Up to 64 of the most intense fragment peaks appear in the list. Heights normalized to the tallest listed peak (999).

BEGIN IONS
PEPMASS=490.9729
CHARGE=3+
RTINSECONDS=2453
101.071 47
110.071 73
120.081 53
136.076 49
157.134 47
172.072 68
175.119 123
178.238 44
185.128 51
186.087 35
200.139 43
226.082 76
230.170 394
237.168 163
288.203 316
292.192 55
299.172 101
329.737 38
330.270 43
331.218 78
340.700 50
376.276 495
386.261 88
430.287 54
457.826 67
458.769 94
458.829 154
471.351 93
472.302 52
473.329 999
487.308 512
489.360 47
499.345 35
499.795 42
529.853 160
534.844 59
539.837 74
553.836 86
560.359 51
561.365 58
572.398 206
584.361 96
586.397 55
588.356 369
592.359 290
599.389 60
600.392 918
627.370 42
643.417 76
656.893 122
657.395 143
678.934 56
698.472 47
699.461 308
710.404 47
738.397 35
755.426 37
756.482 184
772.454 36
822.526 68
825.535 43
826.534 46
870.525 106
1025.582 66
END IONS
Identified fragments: {"y1+": 376.28, "y2+": 473.33, "y2++": 237.17, "y5+": 772.45, "b1+": 331.22, "b2+": 430.29, "b3+": 487.31, "b4+": 600.39, "b5+": 699.46, "b6+": 756.48, "b7+": 870.53, "y3-NH3+": 584.36, "y5-NH3+": 755.43, "a4+": 572.40, "internal GN": 172.07, "imm Q": 101.07, "intact tag": 230.17}
Call: [+229.1629]-TVGIVGNQPK[+229.1629] (0.99)
PTMs: a TMT 6/10/11-plex tag on the N-terminus and a TMT 6/10/11-plex tag on K10 | Precursor mass error: -0.2 ppm | Backbone bonds with an ion: 9 of 9 | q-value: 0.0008 | Protein: Propionyl-CoA carboxylase beta chain, mitochondrial (PCCB, A0ABI7ZH36) | Organism: Felis catus | Precursor neutral mass: 1469.897 Da | Order not shown by the fragments: none

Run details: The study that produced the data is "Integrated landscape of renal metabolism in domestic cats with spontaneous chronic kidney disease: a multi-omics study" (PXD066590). Sample from Felis catus. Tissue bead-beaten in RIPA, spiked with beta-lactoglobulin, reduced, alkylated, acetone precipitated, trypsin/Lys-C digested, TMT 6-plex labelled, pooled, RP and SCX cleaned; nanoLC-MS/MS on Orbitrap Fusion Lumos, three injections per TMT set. Conditions of this sample: material: kidney medulla. Protease: trypsin. Acquired on Orbitrap Fusion Lumos.